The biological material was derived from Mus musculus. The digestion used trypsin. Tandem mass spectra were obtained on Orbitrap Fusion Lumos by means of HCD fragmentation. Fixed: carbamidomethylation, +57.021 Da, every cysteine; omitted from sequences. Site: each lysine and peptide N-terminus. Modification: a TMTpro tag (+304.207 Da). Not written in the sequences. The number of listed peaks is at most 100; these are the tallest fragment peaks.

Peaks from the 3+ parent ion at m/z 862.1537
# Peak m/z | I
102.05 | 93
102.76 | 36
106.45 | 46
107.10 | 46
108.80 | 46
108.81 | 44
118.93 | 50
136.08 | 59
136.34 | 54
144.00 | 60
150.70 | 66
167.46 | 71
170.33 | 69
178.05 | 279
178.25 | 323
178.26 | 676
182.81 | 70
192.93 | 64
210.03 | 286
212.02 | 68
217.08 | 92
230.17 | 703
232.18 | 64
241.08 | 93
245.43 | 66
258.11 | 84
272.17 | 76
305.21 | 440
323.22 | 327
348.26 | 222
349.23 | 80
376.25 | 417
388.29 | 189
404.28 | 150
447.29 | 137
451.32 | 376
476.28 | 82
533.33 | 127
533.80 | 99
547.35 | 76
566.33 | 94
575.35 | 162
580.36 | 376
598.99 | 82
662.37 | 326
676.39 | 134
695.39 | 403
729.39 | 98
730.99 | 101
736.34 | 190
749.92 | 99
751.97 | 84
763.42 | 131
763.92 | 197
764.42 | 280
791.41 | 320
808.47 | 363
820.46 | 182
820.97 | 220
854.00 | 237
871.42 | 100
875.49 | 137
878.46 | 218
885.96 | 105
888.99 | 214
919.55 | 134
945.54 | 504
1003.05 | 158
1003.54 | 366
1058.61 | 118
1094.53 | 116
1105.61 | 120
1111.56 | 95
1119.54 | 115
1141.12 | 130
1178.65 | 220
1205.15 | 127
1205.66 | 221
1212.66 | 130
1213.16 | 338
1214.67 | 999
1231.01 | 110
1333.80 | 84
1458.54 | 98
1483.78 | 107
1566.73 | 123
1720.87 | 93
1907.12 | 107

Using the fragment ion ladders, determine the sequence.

Neutral mass 2583.439 Da (precursor m/z 862.1537, 3+).

The y-ion series, read from the C-terminus, with a start of 19.018 (water plus a proton):
y1 451.32: +432.30 = K(+304.21)
y2 580.36: +129.04 = E
y3 695.39: +115.03 = D
y4 808.47: +113.08 = L/I
y5 945.54: +137.07 = H
y6 1058.61: +113.07 = L/I
Whole peptide (MH+) minus the last y ion: 1525.84 = residues left unassigned

From a start of one proton (1.007), the b ions read from the N-terminal end:
b1 376.25: +375.24 = A with the terminal +304.21
b2 447.29: +71.04 = A
b3 575.35: +128.06 = Q
b4 676.39: +101.04 = T
b5 763.42: +87.03 = S
b6 878.46: +115.04 = D
b8 1094.53: +216.07 = a gap, perhaps D + T, or E + S

b 1094.53 plus y 1058.61 differs from the neutral mass plus two protons by 432.31 = K(+304.21)

Partial sequence: AAQTSD[216.07 Da]KLHLDEK. L = Leu or Ile.

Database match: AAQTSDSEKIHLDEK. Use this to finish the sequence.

The gap of 216.07 is SE, calculated 216.075.
Calculated mass 2583.433 Da; observed 2583.439 Da.

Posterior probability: 99%
What each peak is: 102.05 is E immonium, 305.21 is tag ion, 348.26 is a1, 376.25 is b1, 447.29 is b2, 451.32 is y1, 547.35 is a3, 575.35 is b3, 580.36 is y2, 676.39 is b4, 695.39 is y3, 763.42 is b5, 763.92 is b9^2+, 764.42 is b9^2+ 13C, 808.47 is y4, 820.46 is b10^2+, 820.97 is b10^2+ 13C, 854.00 is y9^2+, 878.46 is b6, 888.99 is b11^2+, 945.54 is y5, 1003.05 is b13^2+, 1003.54 is b13^2+ 13C, 1058.61 is y6, 1094.53 is b8